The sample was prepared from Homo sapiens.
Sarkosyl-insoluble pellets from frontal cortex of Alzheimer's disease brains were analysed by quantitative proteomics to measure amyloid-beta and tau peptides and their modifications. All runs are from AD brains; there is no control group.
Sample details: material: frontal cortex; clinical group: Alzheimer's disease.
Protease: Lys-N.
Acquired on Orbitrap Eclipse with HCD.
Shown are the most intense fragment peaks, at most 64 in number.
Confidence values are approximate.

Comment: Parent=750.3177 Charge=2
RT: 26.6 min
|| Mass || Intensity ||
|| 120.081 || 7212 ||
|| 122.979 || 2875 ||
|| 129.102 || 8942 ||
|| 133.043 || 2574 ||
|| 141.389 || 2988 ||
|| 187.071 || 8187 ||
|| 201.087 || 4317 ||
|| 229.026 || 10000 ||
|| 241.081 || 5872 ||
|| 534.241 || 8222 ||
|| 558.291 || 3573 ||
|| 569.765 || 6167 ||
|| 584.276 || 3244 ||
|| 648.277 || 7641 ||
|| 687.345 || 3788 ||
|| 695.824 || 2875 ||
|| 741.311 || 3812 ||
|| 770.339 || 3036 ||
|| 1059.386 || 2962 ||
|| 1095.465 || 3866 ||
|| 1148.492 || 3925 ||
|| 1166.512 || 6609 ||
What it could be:
- KADDKETC(cam)FAEEG (0.90)
Mods: carbamidomethylation on C8
Elemental formula: C61H94N16O26S
Monoisotopic mass: 1498.6246 Da
Precursor mass error: -2.5 ppm
Intensity explained: 42%
Cleavages seen: 4 of 12
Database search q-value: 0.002
Protein match: Albumin (ALB, P02768)
Protein positions: 584-596
Protein's organism: Homo sapiens
Residues whose order the peaks leave open: K1-K5, E6-F9, E12-G13
Assignments: 187.07 = y2-H2O; 648.28 = b11²⁺; 120.08 = imm F; 1166.51 = b10; 1148.49 = b10-H2O; 1095.47 = b9; 741.31 = p-H2O²⁺; 558.29 = b5; 133.04 = imm C(cam)